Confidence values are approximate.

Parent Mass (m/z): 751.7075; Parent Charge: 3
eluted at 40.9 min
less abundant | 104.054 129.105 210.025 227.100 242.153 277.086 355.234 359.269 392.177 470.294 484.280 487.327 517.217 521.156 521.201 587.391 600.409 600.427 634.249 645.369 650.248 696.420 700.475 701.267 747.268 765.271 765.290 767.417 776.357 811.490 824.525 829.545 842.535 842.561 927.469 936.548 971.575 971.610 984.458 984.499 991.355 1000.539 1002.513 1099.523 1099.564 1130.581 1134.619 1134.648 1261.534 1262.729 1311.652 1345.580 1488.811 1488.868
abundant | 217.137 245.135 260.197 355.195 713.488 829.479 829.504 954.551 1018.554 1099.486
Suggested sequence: MLM(+15.99)EEDPEKYEELLQVIK (leaning, 80%) or M(+15.99)LMEEDPEKYEELLQVIK (doubtful, 20%)
Same sequence; the site is what is uncertain.
From protein: NADPH-dependent 3-demethoxyubiquinone 3-hydroxylase, mitochondrial (Coq7, P97478) | Position in protein: 155-172
Fragment annotation under the best match:
mz,ion
104.054,Imm-M
217.137,a2
245.135,b2
260.197,y2
355.195,internal PEK
355.234,internal LLQ
359.269,y3
470.294,y4-NH3
487.327,y4
521.156,internal M(+15.99)EED
521.201,b4
600.409,y5
650.248,b5
713.488,y6
747.268,b6-H2O
765.271,b6
824.525,y7-H2O
842.535,y7
954.551,y8-NH3
971.575,y8
991.355,b8
1134.648,y9
1262.729,y10
1488.811,y12

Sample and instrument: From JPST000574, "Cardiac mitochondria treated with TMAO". Sample organism: Mus musculus. Recorded for this sample: run type: fraction series; material: cardiac mitochondria; extract: SDS-PAGE in-gel tryptic digest. The protein sample was treated with trypsin for digestion. Acquired on TripleTOF 5600.